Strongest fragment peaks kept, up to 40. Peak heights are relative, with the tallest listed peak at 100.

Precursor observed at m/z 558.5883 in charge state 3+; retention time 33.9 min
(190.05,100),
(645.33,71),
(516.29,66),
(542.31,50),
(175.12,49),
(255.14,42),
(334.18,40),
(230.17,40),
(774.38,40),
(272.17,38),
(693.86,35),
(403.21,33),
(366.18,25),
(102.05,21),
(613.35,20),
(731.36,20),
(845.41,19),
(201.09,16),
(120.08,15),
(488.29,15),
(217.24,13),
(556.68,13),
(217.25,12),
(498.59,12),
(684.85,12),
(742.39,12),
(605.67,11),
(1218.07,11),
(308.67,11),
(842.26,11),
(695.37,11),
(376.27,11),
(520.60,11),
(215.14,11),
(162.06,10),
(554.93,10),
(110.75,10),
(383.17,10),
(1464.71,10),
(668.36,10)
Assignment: (+42.01)-M(+15.99)K(+229.16)S(+79.97)DAEELMPR (99%)
Modified residues: acetylation on the N-terminus, oxidation on M1, a TMT 6/10/11-plex tag on K2 and phosphorylation on S3; Molecular formula: C63[13C]4H114N16[15N]O26PS2; Calculated monoisotopic mass: 1672.7405 Da; Mass error: +1.6 ppm; Cleavages seen: 8 of 10; Protein match: Gem-associated protein 2 (gemin2, A0A8M1N4X7); Location: 1-11
Peak identities: 190.05 -> b1+, 645.33 -> y5+, 516.29 -> y4+, 175.12 -> y1+, 255.14 -> y2-NH3+, 230.17 -> intact tag, 774.38 -> y6+, 272.17 -> y2+, 693.86 -> y10-H3PO4++, 403.21 -> y3+, 366.18 -> b4-H3PO4++, 102.05 -> imm(E), 731.36 -> b4-H3PO4+, 845.41 -> y7+, 201.09 -> int. AE, 308.67 -> b3-H3PO4++, 162.06 -> a1+

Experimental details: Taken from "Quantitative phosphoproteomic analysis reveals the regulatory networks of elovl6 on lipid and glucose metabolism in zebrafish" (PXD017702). Origin (species): Danio rerio. Liver lysis in 8 M urea, trypsin digestion, TMT labelling and pooling, high-pH reverse-phase fractionation into 6 fractions, IMAC phosphopeptide enrichment; nanoLC (EASY-nLC 1000) Q Exactive Plus DDA, HCD. Protease used: trypsin. Fragment spectra were generated by HCD and measured on Q Exactive Plus.